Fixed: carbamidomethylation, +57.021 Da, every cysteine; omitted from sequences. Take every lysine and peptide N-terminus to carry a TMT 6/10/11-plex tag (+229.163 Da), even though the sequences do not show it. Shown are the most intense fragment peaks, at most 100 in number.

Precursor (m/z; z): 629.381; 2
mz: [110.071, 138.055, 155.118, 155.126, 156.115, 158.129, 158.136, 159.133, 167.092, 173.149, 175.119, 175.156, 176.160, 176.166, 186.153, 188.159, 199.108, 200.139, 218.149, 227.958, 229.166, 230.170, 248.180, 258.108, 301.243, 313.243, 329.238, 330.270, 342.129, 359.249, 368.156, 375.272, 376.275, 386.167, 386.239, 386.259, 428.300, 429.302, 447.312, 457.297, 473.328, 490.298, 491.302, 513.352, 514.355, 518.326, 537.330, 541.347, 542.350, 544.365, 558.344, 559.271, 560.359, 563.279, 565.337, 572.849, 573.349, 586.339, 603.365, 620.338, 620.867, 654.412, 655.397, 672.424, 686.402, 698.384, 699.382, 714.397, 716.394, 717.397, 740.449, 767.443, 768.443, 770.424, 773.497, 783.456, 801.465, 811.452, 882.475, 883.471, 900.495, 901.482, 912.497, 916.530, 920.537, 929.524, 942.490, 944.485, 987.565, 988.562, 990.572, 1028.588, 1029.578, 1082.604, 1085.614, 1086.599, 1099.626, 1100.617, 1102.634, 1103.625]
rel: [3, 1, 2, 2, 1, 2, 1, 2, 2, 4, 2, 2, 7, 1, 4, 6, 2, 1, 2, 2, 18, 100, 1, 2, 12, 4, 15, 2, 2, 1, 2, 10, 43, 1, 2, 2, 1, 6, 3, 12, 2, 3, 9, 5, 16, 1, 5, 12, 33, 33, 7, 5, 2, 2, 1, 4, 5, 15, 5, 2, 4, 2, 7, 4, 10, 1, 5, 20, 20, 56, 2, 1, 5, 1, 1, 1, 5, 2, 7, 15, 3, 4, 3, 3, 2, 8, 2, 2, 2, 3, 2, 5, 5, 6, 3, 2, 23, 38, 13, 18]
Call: VQEQPAK [secure, 99%]
PTMs: only the fixed ones
Molecular formula: C50[13C]8H98N12[15N]2O16
Theoretical neutral mass: 1256.7494 Da
Protein match: Zinc finger protein indra (indra, Q8IRH5)
Location: 88-94
Observed mass: 1256.747 Da
Order not fixed by the main ion series: none
Annotation: 230.170 is whole tag | 376.275 is y1 | 544.365 is y3 | 714.397 is b4 | 586.339 is b3 | 329.238 is b1 | 301.243 is a1 | 457.297 is b2 | 686.402 is a4 | 929.524 is y6 | 558.344 is a3 | 655.397 is y4-NH3 | 429.302 is a2 | 801.465 is y5 | 672.424 is y4 | 620.867 is prec-NH3(2+) | 447.312 is y2 | 912.497 is y6-NH3 | 654.412 is y4-H2O | 368.156 is int QEQ-H2O | 811.452 is b5 | 783.456 is y5-H2O | 386.167 is int QEQ | 359.249 is y1-NH3

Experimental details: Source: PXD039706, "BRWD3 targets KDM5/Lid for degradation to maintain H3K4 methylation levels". In terms of species, the sample is from Drosophila melanogaster. Sample conditions: material: embryos; time: 18-24 h after egg laying; extract: anti-HA immunoprecipitation; mixed conditions: BRWD3-HA IP and Oregon-R control IP, 3 replicates each. Digestion protease: trypsin. Instrument used: Orbitrap Fusion. Fragmentation used: HCD.